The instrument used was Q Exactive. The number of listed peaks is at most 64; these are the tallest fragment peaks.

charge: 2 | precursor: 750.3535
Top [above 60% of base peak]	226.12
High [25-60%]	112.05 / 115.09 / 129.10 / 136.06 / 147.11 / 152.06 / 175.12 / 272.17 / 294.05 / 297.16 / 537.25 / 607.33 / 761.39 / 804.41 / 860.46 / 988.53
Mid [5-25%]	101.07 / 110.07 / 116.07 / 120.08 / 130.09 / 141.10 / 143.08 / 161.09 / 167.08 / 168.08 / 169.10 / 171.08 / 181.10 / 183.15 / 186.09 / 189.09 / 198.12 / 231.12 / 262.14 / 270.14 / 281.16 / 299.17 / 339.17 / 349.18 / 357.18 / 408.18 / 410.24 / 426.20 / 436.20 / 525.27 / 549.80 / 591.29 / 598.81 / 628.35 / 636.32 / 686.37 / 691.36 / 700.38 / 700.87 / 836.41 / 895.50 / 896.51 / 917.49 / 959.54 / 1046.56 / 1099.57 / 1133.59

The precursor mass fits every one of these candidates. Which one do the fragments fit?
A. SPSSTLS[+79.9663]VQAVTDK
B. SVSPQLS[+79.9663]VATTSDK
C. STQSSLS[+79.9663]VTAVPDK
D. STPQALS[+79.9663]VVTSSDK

Candidate D: STPQALS[+79.9663]VVTSSDK. b and y ion matches: 2 for A, 3 for B, 3 for C and 6 for D.

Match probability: 99%
Peak labels: 147.11 [y1] | 262.14 [y2] | 436.20 [y4] | 537.25 [y5] | 636.32 [y6] | 189.09 [b2] | 129.10 [y1-H2O] | 130.09 [y1-NH3] | 804.41 [y8-H3PO4] | 917.49 [y9-H3PO4] | 988.53 [y10-H3PO4] | 607.33 [y12-H3PO4++] | 171.08 [b2-H2O] | 161.09 [a2] | 297.16 [int. PQA] | 410.24 [int. PQAL] | 101.07 [imm Q]